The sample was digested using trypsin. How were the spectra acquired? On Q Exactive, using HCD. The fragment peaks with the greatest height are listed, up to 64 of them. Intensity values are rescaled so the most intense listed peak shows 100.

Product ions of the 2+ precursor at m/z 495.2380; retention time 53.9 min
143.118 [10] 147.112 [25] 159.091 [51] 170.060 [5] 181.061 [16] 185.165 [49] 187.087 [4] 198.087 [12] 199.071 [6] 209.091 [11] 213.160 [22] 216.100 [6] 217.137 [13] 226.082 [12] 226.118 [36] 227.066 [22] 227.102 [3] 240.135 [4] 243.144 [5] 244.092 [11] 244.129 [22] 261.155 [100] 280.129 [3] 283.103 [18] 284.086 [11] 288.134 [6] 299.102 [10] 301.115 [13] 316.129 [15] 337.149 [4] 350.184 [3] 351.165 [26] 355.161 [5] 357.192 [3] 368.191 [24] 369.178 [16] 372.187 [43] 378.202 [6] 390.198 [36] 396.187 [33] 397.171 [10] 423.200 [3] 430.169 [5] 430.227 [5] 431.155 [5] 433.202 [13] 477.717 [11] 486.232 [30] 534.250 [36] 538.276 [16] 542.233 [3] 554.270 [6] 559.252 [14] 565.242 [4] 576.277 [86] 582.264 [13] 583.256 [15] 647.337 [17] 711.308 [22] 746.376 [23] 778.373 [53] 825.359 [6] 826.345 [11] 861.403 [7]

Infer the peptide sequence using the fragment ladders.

The neutral mass of the precursor (m/z 495.2380, 2+) is 988.461 Da.

y fragments, read from the C-terminus, starting with one water and one proton (19.018):
y1 147.112: +128.094 = K
y2 261.155: +114.043 = N
y3 390.198: +129.043 = E
y4 576.277: +186.079 = W
y6 746.376: +170.099 = a gap that fits A + V, or G + L/I (order open)
y7 861.403: +115.027 = D
Intact peptide (MH+) less the final y ion: 128.07 = Q

b ladder, read from the N-terminal end, beginning with a proton (1.007):
b2 244.092: +243.085 = a gap that fits D + Q, or E + N, or G + W (order open)
b3 301.115: +57.023 = G

The complement of y 576.277 lies 113.08 from b 301.115: L/I

The peptide in the match is QDGLWENK, at 988.461 Da by calculation. Note that the steps do not separate L from I.

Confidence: very strong, 99%
Annotated peaks: 147.112 is y1; 159.091 is Imm-W; 216.100 is a2; 226.082 is b2-18; 227.066 is b2-17; 243.144 is y2-18; 244.092 is b2; 244.129 is y2-17; 261.155 is y2; 280.129 is y4-17^2; 283.103 is b3-18; 284.086 is b3-17; 288.134 is WE-28 internal; 301.115 is b3; 316.129 is WE internal; 357.192 is GLW internal; 372.187 is y3-18; 390.198 is y3; 396.187 is b4-18; 397.171 is b4-17; 430.169 is WEN internal; 486.232 is parent-18^2; 559.252 is y4-17; 576.277 is y4; 582.264 is b5-18; 583.256 is b5-17; 711.308 is b6-18; 746.376 is y6; 825.359 is b7-18; 861.403 is y7